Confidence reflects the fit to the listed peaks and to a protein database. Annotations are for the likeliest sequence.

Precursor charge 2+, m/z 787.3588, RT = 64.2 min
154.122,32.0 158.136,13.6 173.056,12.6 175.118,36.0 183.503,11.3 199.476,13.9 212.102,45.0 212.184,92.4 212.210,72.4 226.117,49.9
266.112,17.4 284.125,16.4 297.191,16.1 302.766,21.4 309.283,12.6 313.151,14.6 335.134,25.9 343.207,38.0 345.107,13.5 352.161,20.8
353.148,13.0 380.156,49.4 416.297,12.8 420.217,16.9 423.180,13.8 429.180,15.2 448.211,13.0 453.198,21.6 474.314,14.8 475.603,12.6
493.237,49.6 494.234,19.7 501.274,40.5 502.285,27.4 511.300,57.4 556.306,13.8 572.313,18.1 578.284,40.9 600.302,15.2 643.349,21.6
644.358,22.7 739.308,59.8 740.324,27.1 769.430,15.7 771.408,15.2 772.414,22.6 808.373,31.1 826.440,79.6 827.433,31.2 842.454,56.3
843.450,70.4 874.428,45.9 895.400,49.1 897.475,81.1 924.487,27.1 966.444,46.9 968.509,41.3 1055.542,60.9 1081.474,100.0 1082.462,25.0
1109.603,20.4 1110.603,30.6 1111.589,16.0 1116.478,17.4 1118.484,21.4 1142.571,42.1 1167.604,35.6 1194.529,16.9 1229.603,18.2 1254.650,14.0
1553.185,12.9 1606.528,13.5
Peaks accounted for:
m/z 175.118: y1
m/z 266.112: b3
m/z 352.161: a4
m/z 380.156: b4
m/z 420.217: y4
m/z 448.211: y9²⁺
m/z 493.237: b5
m/z 578.284: y6
m/z 808.373: y8
m/z 895.400: y9
m/z 966.444: y10
m/z 1081.474: y11
ID: (pyro)-QGPNLDASTEGTSSAR (almost certain)
Modifications: cyclisation to pyroglutamate on the N-terminus
Elemental formula: C62H100N20O28
Theoretical neutral mass: 1572.7016 Da
Intensity explained: 21%
Bond coverage: 9 of 15
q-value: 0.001
Protein match: Ion transport domain-containing protein (CHLRE_07g330400v5, A0A2K3DJW6)
Order not shown by the fragments: Q1-P3, T9-E10, G11-T12, S13-A15

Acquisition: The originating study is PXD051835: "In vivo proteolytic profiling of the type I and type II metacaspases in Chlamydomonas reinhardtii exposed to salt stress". Taxon: Chlamydomonas reinhardtii. Protein cleavage by trypsin. Tandem mass spectra were obtained on Q Exactive HF by means of HCD fragmentation.